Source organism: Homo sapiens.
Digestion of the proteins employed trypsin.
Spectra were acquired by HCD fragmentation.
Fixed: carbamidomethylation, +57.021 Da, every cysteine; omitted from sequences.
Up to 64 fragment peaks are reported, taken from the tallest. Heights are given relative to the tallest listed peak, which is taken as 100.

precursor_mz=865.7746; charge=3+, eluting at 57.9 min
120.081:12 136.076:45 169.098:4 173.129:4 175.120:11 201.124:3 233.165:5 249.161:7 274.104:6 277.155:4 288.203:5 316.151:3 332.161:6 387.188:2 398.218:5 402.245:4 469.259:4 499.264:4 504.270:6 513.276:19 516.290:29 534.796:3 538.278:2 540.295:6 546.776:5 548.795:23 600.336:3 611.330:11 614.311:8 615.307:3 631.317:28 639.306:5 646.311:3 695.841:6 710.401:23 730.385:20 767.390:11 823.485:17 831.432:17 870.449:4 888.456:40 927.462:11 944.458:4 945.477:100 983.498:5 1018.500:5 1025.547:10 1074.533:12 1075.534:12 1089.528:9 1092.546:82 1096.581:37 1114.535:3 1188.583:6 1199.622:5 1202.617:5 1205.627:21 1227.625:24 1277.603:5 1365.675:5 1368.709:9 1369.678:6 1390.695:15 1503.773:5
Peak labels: 175.120 is y1; 288.203 is y2; 402.245 is y3; 516.290 is y4; 631.317 is y5; 730.385 is y6; 831.432 is y7; 888.456 is y8; 945.477 is y9; 1092.546 is y10; 546.776 is y10 2+; 1205.627 is y11; 398.218 is b3; 469.259 is b4; 540.295 is b5; 611.330 is b6; 710.401 is b7; 823.485 is b8; 1025.547 is b10; 513.276 is b10 2+; 1096.581 is b11; 548.795 is b11 2+; 1227.625 is b12; 614.311 is b12 2+; 1390.695 is b13; 695.841 is b13 2+; 1503.773 is b14; 499.264 is y4-NH3; 870.449 is y8-H2O; 927.462 is y9-H2O; 1074.533 is y10-H2O; 504.270 is b10-H2O 2+; 233.165 is a2; 1199.622 is a12; 173.129 is internal-IS-CO; 201.124 is internal-IS; 249.161 is internal-YI-CO; 274.104 is internal-SDA; 277.155 is internal-YI; 316.151 is internal-ISD; 387.188 is internal-ISDA; 120.081 is F immonium; 136.076 is Y immonium; 1075.534 is y10-H2O iso1
Shortlist:
  LFHAAAVISDAMYIFGGTVDNNIR (confident, 99%)
Mods: none
Molecular formula: C117H179N31O34S
Precursor error: +2.6 ppm
Order not fixed by the main ion series: L1-H3, S9-D10